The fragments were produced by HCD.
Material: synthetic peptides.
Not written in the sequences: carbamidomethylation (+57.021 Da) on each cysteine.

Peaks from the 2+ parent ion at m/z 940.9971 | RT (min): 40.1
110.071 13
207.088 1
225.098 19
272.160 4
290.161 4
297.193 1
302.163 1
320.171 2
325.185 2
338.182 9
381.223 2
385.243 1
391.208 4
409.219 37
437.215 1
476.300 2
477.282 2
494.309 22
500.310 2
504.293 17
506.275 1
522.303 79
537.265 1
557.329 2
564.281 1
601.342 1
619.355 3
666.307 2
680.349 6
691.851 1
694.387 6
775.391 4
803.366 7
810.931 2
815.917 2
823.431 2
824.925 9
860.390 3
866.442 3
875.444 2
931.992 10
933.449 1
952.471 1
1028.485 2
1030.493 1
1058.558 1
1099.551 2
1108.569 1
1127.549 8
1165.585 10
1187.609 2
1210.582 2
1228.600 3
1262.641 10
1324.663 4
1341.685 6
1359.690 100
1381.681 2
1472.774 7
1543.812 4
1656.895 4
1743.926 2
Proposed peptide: HSLALPPGGVEEHGPAVTL - 0.99
Chemical formula: C84H133N23O26
Calculated mass: 1879.9792 Da
Cleavages seen: 16 of 18
Peak identities:
110.071 immonium H
207.088 b2-H2O
225.098 b2
272.160 internal-SLA
320.171 b3-H2O
325.185 internal-GPAV
338.182 b3
381.223 a4
385.243 y4-H2O
391.208 b4-H2O
409.219 b4
494.309 a5
500.310 y5
504.293 b5-H2O
522.303 b5
537.265 internal-PPGGVE
557.329 y6
601.342 b6-H2O
619.355 b6
680.349 y14²⁺
694.387 y7
775.391 b16²⁺
815.917 b17-H2O²⁺
823.431 y8
824.925 b17²⁺
866.442 b18-H2O²⁺
875.444 b18²⁺
931.992 precursor-H2O²⁺
952.471 y9
1058.558 b11
1108.569 y11
1165.585 y12
1187.609 b12
1262.641 y13
1324.663 b13
1341.685 y14-H2O
1359.690 y14
1381.681 b14
1472.774 y15
1543.812 y16
1656.895 y17
1743.926 y18